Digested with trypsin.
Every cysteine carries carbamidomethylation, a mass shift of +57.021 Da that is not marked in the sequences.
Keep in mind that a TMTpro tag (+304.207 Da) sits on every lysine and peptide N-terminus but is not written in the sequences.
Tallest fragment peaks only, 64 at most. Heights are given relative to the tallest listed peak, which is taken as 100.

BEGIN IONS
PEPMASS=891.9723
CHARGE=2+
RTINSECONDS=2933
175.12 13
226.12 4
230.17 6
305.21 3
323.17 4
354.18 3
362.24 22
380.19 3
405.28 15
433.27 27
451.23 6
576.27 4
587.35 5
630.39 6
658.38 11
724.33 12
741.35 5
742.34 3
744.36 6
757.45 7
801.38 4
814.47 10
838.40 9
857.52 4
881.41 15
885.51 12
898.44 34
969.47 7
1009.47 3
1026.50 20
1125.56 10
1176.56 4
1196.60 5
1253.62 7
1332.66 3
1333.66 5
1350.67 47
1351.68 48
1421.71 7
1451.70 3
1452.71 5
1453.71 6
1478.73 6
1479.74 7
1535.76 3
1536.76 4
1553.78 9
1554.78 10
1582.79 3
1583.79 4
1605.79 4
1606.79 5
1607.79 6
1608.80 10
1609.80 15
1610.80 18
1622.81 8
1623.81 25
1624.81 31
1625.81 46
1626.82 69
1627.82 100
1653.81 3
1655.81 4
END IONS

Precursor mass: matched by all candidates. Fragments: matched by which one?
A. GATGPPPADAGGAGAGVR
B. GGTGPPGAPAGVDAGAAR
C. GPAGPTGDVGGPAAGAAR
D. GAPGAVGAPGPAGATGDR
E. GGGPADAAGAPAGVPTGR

Candidate D.

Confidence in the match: 0.99
Ion assignments:
175.12,y1
576.27,y6
744.36,y8
801.38,y9
898.44,y10
969.47,y11
1026.50,y12
1125.56,y13
1196.60,y14
1253.62,y15
1350.67,y16
1421.71,y17
362.24,b1
433.27,b2
587.35,b4
658.38,b5
757.45,b6
814.47,b7
885.51,b8
881.41,y10-17
1009.47,y12-17
1332.66,y16-18
1333.66,y16-17
405.28,a2
630.39,a5
857.52,a8
226.12,internal APG
323.17,internal APGP
380.19,internal PGPAG
451.23,internal PGPAGA
305.21,whole tag
1351.68,y16 M+1